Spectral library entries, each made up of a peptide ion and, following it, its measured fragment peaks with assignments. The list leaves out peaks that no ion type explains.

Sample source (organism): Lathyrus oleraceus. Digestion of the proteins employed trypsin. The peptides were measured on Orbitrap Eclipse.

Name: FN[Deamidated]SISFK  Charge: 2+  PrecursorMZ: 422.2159
mz[84.081] = 10.41 [immonium K-NH3]
mz[86.096] = 5.65 [immonium L/I]
mz[120.080] = 100.00 [immonium F]
mz[129.102] = 18.29 [y1-H2O]
mz[130.086] = 12.66 [y1-NH3]
mz[147.113] = 20.24 [y1]
mz[173.128] = 5.34 [int SI-CO]
mz[201.123] = 3.30 [int SI]
mz[203.066] = 1.15 [int N[Deamidated]S]
mz[235.108] = 10.91 [a2]
mz[263.103] = 5.97 [b2]
mz[270.145] = 3.89 [int SIS-H2O]
mz[276.170] = 1.83 [y2-H2O]
mz[288.155] = 3.45 [int SIS]
mz[294.181] = 12.00 [y2]
mz[332.124] = 1.60 [b3-H2O]
mz[350.135] = 1.61 [b3]
mz[363.203] = 1.04 [y3-H2O]
mz[381.213] = 19.86 [y3]
mz[403.182] = 2.14 [int N[Deamidated]SIS]
mz[494.297] = 3.23 [y4]
mz[581.328] = 16.38 [y5]
mz[678.344] = 3.89 [y6-H2O]
mz[696.354] = 19.40 [y6]
How sure: 0.99

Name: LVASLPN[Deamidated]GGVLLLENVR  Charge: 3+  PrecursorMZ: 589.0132
mz[159.076] = 5.22 [int AS]
mz[175.119] = 13.59 [y1]
mz[185.165] = 37.26 [a2]
mz[199.180] = 17.18 [int LL-CO]
mz[213.160] = 15.59 [b2]
mz[215.139] = 6.45 [int LE-CO]
mz[227.176] = 10.77 [int LL]
mz[243.135] = 4.77 [int LE]
mz[258.145] = 9.01 [int VAS]
mz[270.108] = 4.91 [int PN[Deamidated]G]
mz[327.130] = 8.41 [int PN[Deamidated]GG]
mz[353.218] = 13.50 [b4-H2O]
mz[388.232] = 21.52 [y3]
mz[426.200] = 28.30 [int PN[Deamidated]GGV]
mz[466.300] = 13.83 [b5-H2O]
mz[484.316] = 7.33 [b5]
mz[517.274] = 71.24 [y4]
mz[539.284] = 19.91 [int PN[Deamidated]GGVL]
mz[630.359] = 100.00 [y5]
mz[641.364] = 67.48 [y12 2+]
mz[743.443] = 80.96 [y6]
mz[810.439] = 15.60 [b9]
mz[856.528] = 56.30 [y7]
mz[891.500] = 6.77 [b10-H2O]
mz[909.507] = 16.17 [b10]
mz[1012.627] = 8.07 [y9]
mz[1022.597] = 8.04 [b11]
mz[1184.669] = 17.10 [y11]
mz[1281.720] = 9.95 [y12]
How sure: 0.95

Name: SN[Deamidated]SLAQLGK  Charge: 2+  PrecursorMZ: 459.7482
mz[84.044] = 11.03 [immonium Q-NH3]
mz[84.080] = 15.72 [immonium K-NH3]
mz[86.096] = 46.39 [immonium L/I]
mz[101.071] = 7.74 [immonium Q]
mz[129.102] = 23.51 [y1-H2O]
mz[130.086] = 10.56 [y1-NH3]
mz[147.113] = 14.36 [y1]
mz[157.133] = 3.49 [int LA-CO]
mz[173.128] = 14.77 [int SL-CO]
mz[175.071] = 10.17 [a2]
mz[185.055] = 8.65 [b2-H2O]
mz[185.128] = 4.52 [int LA]
mz[186.039] = 9.55 [b2-NH3]
mz[186.124] = 7.24 [y2-H2O]
mz[187.107] = 2.15 [y2-NH3]
mz[200.103] = 15.14 [int AQ]
mz[201.123] = 7.78 [int SL]
mz[203.066] = 46.12 [b2]
mz[204.134] = 40.99 [y2]
mz[214.155] = 2.29 [int QL-CO]
mz[242.150] = 3.89 [int QL]
mz[262.103] = 4.84 [a3]
mz[272.088] = 20.83 [b3-H2O]
mz[290.098] = 19.06 [b3]
mz[313.187] = 20.83 [int LAQ]
mz[315.204] = 2.80 [y6 2+]
mz[317.218] = 50.54 [y3]
mz[370.208] = 2.11 [int AQLG]
mz[375.187] = 8.41 [a4]
mz[385.172] = 7.22 [b4-H2O]
mz[387.188] = 3.40 [int N[Deamidated]SLA]
mz[400.218] = 5.20 [int SLAQ]
mz[403.180] = 2.33 [b4]
mz[407.227] = 3.08 [y8-H2O 2+]
mz[426.270] = 3.13 [int LAQL]
mz[427.267] = 9.08 [y4-H2O]
mz[428.250] = 20.20 [y4-NH3]
mz[445.277] = 20.23 [y4]
mz[456.210] = 3.98 [b5-H2O]
mz[474.221] = 2.31 [b5]
mz[499.286] = 4.69 [y5-NH3]
mz[516.314] = 100.00 [y5]
mz[629.398] = 63.92 [y6]
mz[698.418] = 4.59 [y7-H2O]
mz[716.429] = 43.51 [y7]
mz[831.454] = 17.16 [y8]
How sure: 0.98

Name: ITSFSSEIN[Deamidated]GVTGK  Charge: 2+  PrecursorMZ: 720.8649
mz[120.080] = 14.92 [immonium F]
mz[129.101] = 10.60 [y1-H2O]
mz[130.086] = 3.58 [y1-NH3]
mz[147.112] = 7.30 [y1]
mz[161.091] = 3.24 [int TS-CO]
mz[171.076] = 3.29 [int TS-H2O]
mz[186.124] = 3.76 [y2-H2O]
mz[187.143] = 48.64 [a2]
mz[189.086] = 5.25 [int TS]
mz[197.128] = 18.99 [b2-H2O]
mz[204.134] = 17.49 [y2]
mz[207.112] = 33.37 [int SF-CO]
mz[215.139] = 32.12 [b2]
mz[235.107] = 17.60 [int SF]
mz[284.160] = 41.46 [b3-H2O]
mz[304.127] = 5.65 [int SFS-H2O]
mz[305.182] = 35.32 [y3]
mz[322.139] = 6.13 [int SFS]
mz[404.251] = 8.50 [y4]
mz[423.188] = 6.16 [int TSFS]
mz[431.231] = 5.25 [b4-H2O]
mz[444.227] = 4.08 [y9-H2O 2+]
mz[461.272] = 45.73 [y5]
mz[518.258] = 3.30 [b5-H2O]
mz[558.287] = 6.17 [y6-H2O]
mz[576.299] = 95.99 [y6]
mz[604.795] = 15.03 [y12-H2O 2+]
mz[689.382] = 53.51 [y7]
mz[734.337] = 4.81 [b7-H2O]
mz[752.351] = 4.48 [b7]
mz[818.422] = 25.47 [y8]
mz[887.449] = 5.26 [y9-H2O]
mz[905.457] = 64.93 [y9]
mz[974.473] = 10.27 [y10-H2O]
mz[992.489] = 100.00 [y10]
mz[1121.550] = 3.62 [y11-H2O]
mz[1139.557] = 33.88 [y11]
mz[1226.590] = 66.14 [y12]
mz[1327.636] = 14.97 [y13]
How sure: 0.99

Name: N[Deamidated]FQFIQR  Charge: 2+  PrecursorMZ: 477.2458
mz[84.044] = 15.26 [immonium Q-NH3]
mz[86.096] = 10.61 [immonium L/I]
mz[101.071] = 11.18 [immonium Q]
mz[120.081] = 42.90 [immonium F]
mz[158.092] = 1.81 [y1-NH3]
mz[175.119] = 21.26 [y1]
mz[235.108] = 100.00 [a2]
mz[242.150] = 1.88 [int IQ]
mz[245.092] = 4.17 [b2-H2O]
mz[248.139] = 3.37 [int FQ-CO]
mz[263.103] = 10.60 [b2]
mz[276.134] = 6.39 [int FQ]
mz[286.151] = 11.93 [y2-NH3]
mz[303.178] = 22.00 [y2]
mz[337.686] = 1.31 [y5-NH3 2+]
mz[373.151] = 2.27 [b3-H2O]
mz[389.218] = 2.66 [int QFI]
mz[391.161] = 8.03 [b3]
mz[399.235] = 3.12 [y3-NH3]
mz[416.262] = 31.42 [y3]
mz[538.228] = 2.06 [b4]
mz[546.303] = 3.68 [y4-NH3]
mz[563.330] = 76.95 [y4]
mz[674.361] = 30.13 [y5-NH3]
mz[691.387] = 69.82 [y5]
mz[838.454] = 3.90 [y6]
How sure: 0.99